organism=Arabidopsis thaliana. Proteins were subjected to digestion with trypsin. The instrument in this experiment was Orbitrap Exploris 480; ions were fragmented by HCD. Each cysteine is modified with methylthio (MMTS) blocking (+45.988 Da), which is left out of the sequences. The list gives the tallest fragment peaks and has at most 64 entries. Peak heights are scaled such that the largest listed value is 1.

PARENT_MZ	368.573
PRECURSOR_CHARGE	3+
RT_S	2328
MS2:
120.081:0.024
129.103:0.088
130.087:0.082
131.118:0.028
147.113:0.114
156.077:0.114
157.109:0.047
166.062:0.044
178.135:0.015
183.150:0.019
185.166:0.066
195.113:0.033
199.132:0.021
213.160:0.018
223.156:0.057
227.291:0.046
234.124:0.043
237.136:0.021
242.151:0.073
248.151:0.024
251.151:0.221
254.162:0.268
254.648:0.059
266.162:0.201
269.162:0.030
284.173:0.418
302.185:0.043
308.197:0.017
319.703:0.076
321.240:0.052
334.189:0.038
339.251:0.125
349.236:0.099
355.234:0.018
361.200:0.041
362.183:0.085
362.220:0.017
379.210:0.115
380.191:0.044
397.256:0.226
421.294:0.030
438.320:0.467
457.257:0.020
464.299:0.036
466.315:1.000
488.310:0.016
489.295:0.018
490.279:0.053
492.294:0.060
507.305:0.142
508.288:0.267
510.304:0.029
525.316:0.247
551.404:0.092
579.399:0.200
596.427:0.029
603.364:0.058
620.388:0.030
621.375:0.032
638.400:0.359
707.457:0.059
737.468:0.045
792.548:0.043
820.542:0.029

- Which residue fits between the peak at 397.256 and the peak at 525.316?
  The difference is 128.060, which corresponds to glutamine (Q), residue mass 128.059.

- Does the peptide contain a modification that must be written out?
  No.

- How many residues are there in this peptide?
  Residue count: 9.

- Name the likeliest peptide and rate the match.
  {"RPLVLQLHK": 0.99}

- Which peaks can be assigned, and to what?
  129.10 = y1-H2O, 130.09 = y1-NH3, 147.11 = y1, 185.17 = int. LV-CO, 199.13 = y3(2+), 213.16 = int. LV, 223.16 = int. LH-CO, 237.14 = b2-NH3, 242.15 = int. LQ, 251.15 = int. LH, 254.16 = b2, 254.65 = y4-NH3(2+), 266.16 = y2-H2O, 284.17 = y2, 319.70 = y5(2+), 339.25 = a3, 349.24 = b3-H2O, 355.23 = int. LQL, 379.21 = int. QLH, 397.26 = y3, 438.32 = a4, 466.32 = b4, 492.29 = int. LQLH, 507.31 = y4-H2O, 508.29 = y4-NH3, 525.32 = y4, 551.40 = a5, 579.40 = b5, 621.38 = y5-NH3, 638.40 = y5, 707.46 = b6, 737.47 = y6, 792.55 = a7, 820.54 = b7

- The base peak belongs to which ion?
  The peak at m/z 466.315 is assigned to b4, which represents the first 4 residues (RPLV), charge 1+.

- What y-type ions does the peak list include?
  y1, y2, y3, y4, y5 and y6.

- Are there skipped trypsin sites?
  None were missed.